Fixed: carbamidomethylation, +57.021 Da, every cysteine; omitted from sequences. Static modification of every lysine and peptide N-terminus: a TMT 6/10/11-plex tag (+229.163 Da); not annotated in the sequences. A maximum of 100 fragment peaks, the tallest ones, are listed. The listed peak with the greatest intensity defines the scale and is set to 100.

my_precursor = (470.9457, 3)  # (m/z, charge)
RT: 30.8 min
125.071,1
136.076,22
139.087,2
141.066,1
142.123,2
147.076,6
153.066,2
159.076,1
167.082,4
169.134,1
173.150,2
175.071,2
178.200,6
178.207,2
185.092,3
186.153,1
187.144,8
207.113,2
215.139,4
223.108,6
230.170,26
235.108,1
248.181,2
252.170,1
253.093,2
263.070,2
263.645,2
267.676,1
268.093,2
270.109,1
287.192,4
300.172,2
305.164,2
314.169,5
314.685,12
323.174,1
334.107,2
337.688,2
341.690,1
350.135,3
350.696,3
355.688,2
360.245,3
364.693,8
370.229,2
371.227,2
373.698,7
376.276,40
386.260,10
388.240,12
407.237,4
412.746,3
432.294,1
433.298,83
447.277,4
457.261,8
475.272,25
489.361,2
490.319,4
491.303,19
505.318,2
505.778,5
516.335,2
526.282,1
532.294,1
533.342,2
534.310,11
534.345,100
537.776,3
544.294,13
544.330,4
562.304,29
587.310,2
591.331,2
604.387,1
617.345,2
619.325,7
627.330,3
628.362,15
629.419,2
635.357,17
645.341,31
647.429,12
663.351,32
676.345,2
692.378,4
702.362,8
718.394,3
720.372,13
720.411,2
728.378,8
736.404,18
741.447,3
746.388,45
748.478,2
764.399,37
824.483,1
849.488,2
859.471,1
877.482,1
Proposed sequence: GTSSTTITGK (confidence 99%)
Modified residues: only the fixed ones | Formula: C54[13C]8H109N13[15N]2O21 | Mass error: +1.5 ppm | Share of listed intensity explained: 70% | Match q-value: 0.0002 | Taxon: Mus musculus | Residues whose order the peaks leave open: none
Explained peaks:
141.066 int(TG-H2O)
147.076 int(SS-CO)
159.076 int(TG)
175.071 int(SS)
187.144 int(TI-CO)
215.139 int(TI)
230.170 intact tag
267.676 y3++
287.192 b1+
360.245 a2+
370.229 b2-H2O+
376.276 y1+
388.240 b2+
433.298 y2+
447.277 a3+
457.261 b3-H2O+
475.272 b3+
516.335 y3-H2O+
534.310 a4+
534.345 y3+
544.294 b4-H2O+
562.304 b4+
629.419 y4-H2O+
635.357 a5+
645.341 b5-H2O+
647.429 y4+
663.351 b5+
736.404 a6+
746.388 b6-H2O+
748.478 y5+
764.399 b6+
849.488 a7+
859.471 b7-H2O+
877.482 b7+

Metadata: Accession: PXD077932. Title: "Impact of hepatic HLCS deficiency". Sample from Mus musculus. Sample details: run type: fraction series; material: liver; genotype: Hlcs floxed; time: 24 h fasted; tmt mix: eGFP-injected control and iCre-injected Hlcs liver knockout; fraction: 4. For digestion, trypsin was used. Fragmentation: HCD; instrument: Orbitrap Fusion Lumos.